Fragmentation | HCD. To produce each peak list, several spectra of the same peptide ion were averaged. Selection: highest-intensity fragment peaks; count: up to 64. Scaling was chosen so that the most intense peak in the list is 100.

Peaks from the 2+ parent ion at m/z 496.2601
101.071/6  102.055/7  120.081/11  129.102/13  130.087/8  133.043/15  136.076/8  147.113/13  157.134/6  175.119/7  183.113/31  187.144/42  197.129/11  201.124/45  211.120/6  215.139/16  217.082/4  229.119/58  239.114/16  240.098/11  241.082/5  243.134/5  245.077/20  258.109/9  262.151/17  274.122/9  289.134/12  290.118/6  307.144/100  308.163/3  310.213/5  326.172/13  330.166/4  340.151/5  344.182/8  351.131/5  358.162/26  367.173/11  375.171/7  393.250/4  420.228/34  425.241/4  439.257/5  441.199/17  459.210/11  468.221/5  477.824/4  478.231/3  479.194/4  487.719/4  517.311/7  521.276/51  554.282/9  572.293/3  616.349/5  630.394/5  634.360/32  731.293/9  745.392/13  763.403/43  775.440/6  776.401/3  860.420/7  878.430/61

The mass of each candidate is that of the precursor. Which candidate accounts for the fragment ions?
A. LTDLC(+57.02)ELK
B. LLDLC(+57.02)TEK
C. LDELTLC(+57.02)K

Choice C (LDELTLC(+57.02)K). Per candidate, the matched b and y ions number 4 for A, 2 for B and 10 for C.

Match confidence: firm, 99%
Fragment ions: 102.055 = imm. E, 129.102 = y1-18, 130.087 = y1-17, 133.043 = imm. C(cam), 147.113 = y1, 187.144 = int(LT-28), 197.129 = int(LT-18), 201.124 = a2, 215.139 = int(LT), 217.082 = int(DE-28), 229.119 = b2, 243.134 = int(EL), 245.077 = int(DE), 274.122 = int(LC(+57.02)), 289.134 = y2-18, 290.118 = y2-17, 307.144 = y2, 326.172 = int(ELT-18), 330.166 = a3, 340.151 = b3-18, 344.182 = int(ELT), 358.162 = b3, 375.171 = int(TLC(+57.02)), 420.228 = y3, 459.210 = int(DELT), 521.276 = y4, 554.282 = b5-18, 572.293 = b5, 616.349 = y5-18, 634.360 = y5, 745.392 = y6-18, 763.403 = y6, 860.420 = y7-18, 878.430 = y7